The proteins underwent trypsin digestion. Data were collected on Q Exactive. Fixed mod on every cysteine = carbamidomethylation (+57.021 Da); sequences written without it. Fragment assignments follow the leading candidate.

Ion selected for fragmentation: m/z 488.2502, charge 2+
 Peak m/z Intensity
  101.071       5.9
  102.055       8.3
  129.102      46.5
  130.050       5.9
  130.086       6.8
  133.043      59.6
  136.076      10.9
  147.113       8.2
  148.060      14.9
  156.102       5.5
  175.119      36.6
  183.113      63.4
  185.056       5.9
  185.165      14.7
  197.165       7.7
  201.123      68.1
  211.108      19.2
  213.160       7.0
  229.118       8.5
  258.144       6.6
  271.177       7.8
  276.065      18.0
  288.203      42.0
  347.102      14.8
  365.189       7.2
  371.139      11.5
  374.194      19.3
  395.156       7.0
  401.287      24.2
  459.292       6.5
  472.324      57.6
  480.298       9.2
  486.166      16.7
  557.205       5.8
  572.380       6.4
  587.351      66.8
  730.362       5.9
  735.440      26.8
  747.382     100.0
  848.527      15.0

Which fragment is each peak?
175.119 -> y(1); 288.203 -> y(2); 401.287 -> y(3); 472.324 -> y(4); 587.351 -> y(5); 747.382 -> y(6); 374.194 -> y(6)^2+; 229.118 -> b(2); 271.177 -> y(2)-17; 730.362 -> y(6)-17; 365.189 -> y(6)-18^2+; 211.108 -> b(2)-18; 371.139 -> b(3)-18; 486.166 -> b(4)-18; 557.205 -> b(5)-18; 102.055 -> a(1); 201.123 -> a(2); 276.065 -> int(CD); 347.102 -> int(CDA); 133.043 -> imm(C(cam))

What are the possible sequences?
* EVCDAILR (prob. 99%)

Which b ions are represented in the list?
b2.

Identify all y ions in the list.
y1, y2, y3, y4, y5 and y6.